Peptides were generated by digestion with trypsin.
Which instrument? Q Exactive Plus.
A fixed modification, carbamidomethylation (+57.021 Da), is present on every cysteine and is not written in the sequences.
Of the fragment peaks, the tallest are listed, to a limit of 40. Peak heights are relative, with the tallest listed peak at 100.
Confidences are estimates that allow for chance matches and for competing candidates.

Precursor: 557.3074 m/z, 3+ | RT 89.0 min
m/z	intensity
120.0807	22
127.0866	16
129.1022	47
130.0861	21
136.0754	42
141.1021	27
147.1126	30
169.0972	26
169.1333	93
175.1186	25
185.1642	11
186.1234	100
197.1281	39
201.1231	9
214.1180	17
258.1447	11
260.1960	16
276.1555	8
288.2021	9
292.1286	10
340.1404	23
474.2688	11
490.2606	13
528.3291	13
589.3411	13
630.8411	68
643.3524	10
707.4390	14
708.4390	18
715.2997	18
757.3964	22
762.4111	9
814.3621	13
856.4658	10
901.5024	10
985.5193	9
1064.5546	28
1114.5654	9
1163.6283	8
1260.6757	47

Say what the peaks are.
147.1126 = y1 +K | 276.1555 = y2 +E | 1064.5546 = y8 | 1163.6283 = y9 +V | 1260.6757 = y10 +P | 630.8411 = y10^2+ | 214.1180 = b2 +NV | 762.4111 = b13^2+ | 129.1022 = y1-H2O | 130.0861 = y1-NH3 | 258.1447 = y2-H2O | 490.2606 = b5-NH3 | 186.1234 = a2 | 169.1333 = VP-CO internal | 197.1281 = VP internal | 136.0754 = imm(Y)

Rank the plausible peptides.
NVPVPVYCRPLVEK
Reliability: 99%

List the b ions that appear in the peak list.
b2 and b13.

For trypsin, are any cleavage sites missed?
Count: 0.